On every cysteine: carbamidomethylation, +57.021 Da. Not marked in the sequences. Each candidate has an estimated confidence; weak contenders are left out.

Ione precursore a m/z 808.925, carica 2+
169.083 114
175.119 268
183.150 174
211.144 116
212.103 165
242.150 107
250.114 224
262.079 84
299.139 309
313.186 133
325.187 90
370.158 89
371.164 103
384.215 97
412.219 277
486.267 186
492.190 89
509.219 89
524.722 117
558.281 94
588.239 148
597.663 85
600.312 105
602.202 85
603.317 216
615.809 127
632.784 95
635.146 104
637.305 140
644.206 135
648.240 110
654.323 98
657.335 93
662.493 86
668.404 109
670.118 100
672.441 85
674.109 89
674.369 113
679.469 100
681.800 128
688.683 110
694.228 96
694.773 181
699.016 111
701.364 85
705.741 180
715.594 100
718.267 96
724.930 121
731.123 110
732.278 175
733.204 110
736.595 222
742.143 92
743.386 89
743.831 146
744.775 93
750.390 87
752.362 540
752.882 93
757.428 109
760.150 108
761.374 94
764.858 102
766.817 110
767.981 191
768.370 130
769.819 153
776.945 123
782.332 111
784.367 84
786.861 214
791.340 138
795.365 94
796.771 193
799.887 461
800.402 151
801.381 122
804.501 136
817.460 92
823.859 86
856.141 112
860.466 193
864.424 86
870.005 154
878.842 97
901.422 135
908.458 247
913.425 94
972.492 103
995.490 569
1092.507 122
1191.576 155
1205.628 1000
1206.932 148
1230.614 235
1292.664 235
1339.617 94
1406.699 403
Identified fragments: 175.119 y1 +R | 637.305 y7 | 750.390 y8 +L | 908.458 y10 +TG | 995.490 y11 +S | 1205.628 y13 +PL | 603.317 y13++ | 1292.664 y14 +S | 1406.699 y15 +N | 211.144 b2 +LP | 325.187 b3 +N | 412.219 b4 +S | 183.150 a2 | 800.402 precursor-NH3++
Ranking:
1. LPNSPLSTGLGGGYGAR: firm
Elemental formula: C70H113N21O23
Theoretical neutral mass: 1615.8318 Da
Bonds covered: 8 of 16
From protein: Uncharacterized protein (TGME49_214140, S8EW31)
Location: 622-638
Organism: Toxoplasma gondii
Measured neutral mass: 1615.835 Da
Order not shown by the fragments: L1-P2, P5-L6, T8-G9, G11-A16

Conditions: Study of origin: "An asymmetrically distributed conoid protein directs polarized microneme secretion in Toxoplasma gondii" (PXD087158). Source species: Toxoplasma gondii ME49. Proximity-labelling proteomics in Toxoplasma gondii to map protein neighbourhoods of the inner conoid. CF5-TurboID samples were compared with cytosolic TurboID controls, and N- and C-terminal ICAT TurboID fusions were compared with matching controls, with two to three biological replicates each. Sample details: extract: streptavidin enrichment of biotinylated proteins, in-gel tryptic digest. The digest was prepared with trypsin.